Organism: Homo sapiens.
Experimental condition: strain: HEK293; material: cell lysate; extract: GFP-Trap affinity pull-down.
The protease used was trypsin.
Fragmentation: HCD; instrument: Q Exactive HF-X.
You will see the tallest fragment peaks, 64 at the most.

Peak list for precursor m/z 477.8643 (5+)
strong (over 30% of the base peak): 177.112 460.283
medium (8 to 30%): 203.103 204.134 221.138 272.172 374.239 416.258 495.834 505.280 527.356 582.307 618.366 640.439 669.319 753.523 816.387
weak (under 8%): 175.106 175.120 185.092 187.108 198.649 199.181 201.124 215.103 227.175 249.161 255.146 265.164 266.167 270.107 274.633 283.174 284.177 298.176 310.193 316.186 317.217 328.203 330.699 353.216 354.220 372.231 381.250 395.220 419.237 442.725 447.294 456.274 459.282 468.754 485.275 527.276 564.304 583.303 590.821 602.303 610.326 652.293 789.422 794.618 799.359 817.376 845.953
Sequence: IGRPVHEFMLKPGDLLYFPR
Estimated confidence: 0.90
Elemental formula: C113H173N29O26S
Calculated mass: 2384.2827 Da
Precursor mass error: +1.0 ppm
Matched intensity: 11%
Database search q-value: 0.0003
Organism: Homo sapiens
Neutral mass: 2384.285 Da
Ions assigned: {"y2": 272.17, "y4": 582.31, "y3": 419.24, "b7++": 395.22, "y1": 175.12, "b8++": 468.75, "b15+++": 564.30, "b7": 789.42, "b6++": 330.70, "b10++": 590.82, "b15++": 845.95, "y2-NH3": 255.15}
Probable co-eluting peptide: DVKPDNFLMGLGK (3+, m/z 478.59): y2 204.13, b2 215.10, y3 317.22, y4 374.24, y5 505.28, b6 669.32, b7 816.39